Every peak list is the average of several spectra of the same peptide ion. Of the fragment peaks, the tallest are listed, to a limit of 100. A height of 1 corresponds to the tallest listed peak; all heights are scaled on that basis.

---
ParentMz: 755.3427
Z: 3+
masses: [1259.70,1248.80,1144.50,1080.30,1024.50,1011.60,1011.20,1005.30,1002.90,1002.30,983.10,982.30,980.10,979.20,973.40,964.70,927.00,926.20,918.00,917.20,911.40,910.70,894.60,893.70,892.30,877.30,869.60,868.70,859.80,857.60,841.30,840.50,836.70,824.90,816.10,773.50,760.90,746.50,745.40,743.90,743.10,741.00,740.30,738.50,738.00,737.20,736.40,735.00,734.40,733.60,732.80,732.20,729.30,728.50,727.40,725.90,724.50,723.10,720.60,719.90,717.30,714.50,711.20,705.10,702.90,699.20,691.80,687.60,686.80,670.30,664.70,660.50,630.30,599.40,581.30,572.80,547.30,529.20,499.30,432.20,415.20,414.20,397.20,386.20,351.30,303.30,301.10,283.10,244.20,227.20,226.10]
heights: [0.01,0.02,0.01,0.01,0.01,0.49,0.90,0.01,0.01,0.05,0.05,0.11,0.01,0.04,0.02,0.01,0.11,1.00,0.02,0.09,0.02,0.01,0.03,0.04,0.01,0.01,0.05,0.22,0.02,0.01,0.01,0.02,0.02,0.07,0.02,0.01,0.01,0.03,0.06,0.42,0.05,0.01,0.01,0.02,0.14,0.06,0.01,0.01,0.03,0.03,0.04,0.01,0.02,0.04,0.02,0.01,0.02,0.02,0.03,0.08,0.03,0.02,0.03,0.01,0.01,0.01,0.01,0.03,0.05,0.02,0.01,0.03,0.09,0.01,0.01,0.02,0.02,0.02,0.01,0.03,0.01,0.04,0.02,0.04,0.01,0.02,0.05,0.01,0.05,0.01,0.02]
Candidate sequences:
1. DQGIDSEFIDM[Oxidation]SHIIDEQR - secure, 99%
Mods: oxidation on M11
Calculated mass: 2263.0063 Da
Bond coverage: 11 of 18
Protein: Aspartokinase (hom3, O60163)
Position in protein: 159-177
Order not shown by the fragments: D1-Q2, D10-I14, I15-D16, Q18-R19
Interpreted peaks: 226.10 b(2)-H2O+, 244.20 b(2)+, 301.10 b(3)+, 303.30 y(2)+, 386.20 a(4)+, 432.20 y(3)+, 630.30 y(10)++, 660.50 y(5)+, 686.80 y(11)++, 745.40 b(7)+, 824.90 y(13)++, 868.70 y(14)++, 917.20 b(16)++ or y(15)-H2O++, 926.20 y(15)++, 982.30 y(16)++, 1011.20 y(17)++

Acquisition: The sample was sourced from Schizosaccharomyces pombe. Tandem mass spectra were obtained by CID. Low-resolution MS/MS; allow 0.5 m/z on fragment masses.